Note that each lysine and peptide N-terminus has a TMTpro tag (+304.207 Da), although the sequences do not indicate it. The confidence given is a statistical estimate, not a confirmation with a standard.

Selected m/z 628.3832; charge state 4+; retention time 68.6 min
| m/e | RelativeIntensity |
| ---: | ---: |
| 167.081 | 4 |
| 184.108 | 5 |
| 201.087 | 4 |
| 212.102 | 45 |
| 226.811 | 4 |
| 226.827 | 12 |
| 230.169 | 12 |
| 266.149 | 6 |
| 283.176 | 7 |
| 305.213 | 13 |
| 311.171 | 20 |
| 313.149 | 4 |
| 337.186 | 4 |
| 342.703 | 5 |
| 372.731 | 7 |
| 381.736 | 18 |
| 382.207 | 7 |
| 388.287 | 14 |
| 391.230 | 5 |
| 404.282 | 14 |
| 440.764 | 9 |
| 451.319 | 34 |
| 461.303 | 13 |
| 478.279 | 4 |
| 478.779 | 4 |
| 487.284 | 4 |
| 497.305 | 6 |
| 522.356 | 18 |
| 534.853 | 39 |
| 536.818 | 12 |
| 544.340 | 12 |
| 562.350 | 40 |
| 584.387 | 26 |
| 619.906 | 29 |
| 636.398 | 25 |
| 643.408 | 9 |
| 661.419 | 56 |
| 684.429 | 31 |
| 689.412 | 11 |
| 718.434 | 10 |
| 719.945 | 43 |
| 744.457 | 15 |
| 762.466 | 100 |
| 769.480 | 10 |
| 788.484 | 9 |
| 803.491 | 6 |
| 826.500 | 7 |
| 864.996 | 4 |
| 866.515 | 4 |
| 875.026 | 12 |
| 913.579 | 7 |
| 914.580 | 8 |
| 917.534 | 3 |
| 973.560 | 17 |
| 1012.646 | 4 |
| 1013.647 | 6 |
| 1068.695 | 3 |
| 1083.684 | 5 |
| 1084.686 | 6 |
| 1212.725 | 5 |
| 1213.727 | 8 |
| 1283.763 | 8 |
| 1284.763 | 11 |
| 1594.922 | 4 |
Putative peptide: VGTVTPNVAEAVKNAK
P(correct): 0.99
Other contenders: none close
Calculated monoisotopic mass: 2509.5050 Da | Precursor mass error: -0.5 ppm | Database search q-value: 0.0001 | Precursor neutral mass: 2509.504 Da
Annotation: 762.466 (b5), 661.419 (b4), 212.102 (int. PN), 719.945 (y8²⁺), 562.350 (b3), 534.853 (y4²⁺), 451.319 (y1), 684.429 (y7²⁺), 619.906 (y6²⁺), 584.387 (y5²⁺), 636.398 (y3), 311.171 (int. PNV), 522.356 (y2), 973.560 (b7), 744.457 (b5-H2O), 404.282 (b1), 305.213 (intact tag), 461.303 (b2), 875.026 (y11²⁺), 544.340 (b3-H2O), 769.480 (y9²⁺), 643.408 (b4-H2O), 826.500 (y10²⁺), 382.207 (int. PNVA), 184.108 (int. PN-CO), 313.149 (int. TPN), 201.087 (int. AE), 866.515 (y11-NH3²⁺), 1068.695 (y4)

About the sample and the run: Digest: trypsin. Source instrument: Orbitrap Fusion Lumos.